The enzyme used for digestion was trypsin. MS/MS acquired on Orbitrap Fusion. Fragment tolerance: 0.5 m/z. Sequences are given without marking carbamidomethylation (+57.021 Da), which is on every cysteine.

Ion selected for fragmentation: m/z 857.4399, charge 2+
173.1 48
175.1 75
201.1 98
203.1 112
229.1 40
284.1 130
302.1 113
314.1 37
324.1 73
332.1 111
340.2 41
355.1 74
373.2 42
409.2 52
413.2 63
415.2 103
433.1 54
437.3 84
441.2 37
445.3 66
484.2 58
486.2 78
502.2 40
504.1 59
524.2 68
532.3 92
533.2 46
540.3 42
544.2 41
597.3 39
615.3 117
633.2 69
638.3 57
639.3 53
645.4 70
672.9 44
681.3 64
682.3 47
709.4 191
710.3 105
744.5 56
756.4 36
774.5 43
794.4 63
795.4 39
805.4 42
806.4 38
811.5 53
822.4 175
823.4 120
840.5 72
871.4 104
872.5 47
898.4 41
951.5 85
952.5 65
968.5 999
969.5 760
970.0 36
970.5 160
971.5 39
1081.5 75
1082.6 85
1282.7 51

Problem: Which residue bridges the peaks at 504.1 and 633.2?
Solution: Subtraction gives 129.1, which matches the residue mass of glutamate (E) (129.0).

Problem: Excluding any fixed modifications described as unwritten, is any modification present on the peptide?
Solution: Nope.

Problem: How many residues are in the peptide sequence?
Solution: Residues: 16.

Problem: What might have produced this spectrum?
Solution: MAETAEIPPELSNAIK
ID confidence: very strong, 99%

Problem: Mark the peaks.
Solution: 175.1 is a2; 203.1 is b2; 332.1 is b3; 415.2 is b4-H2O; 433.1 is b4; 445.3 is y4; 486.2 is b5-H2O; 504.1 is b5; 532.3 is y5; 615.3 is b6-H2O; 633.2 is b6; 645.4 is y6; 774.5 is y7; 871.4 is y8; 872.5 is y8 isotope; 951.5 is y9-NH3; 952.5 is y9-NH3 isotope; 968.5 is y9; 969.5 is y9 isotope; 1081.5 is y10

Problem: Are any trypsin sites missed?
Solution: No missed sites.

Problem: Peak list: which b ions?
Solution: b2, b3, b4, b5 and b6.

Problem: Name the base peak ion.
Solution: m/z 968.5 = y9; the last 9 residues (PPELSNAIK), charge 1+.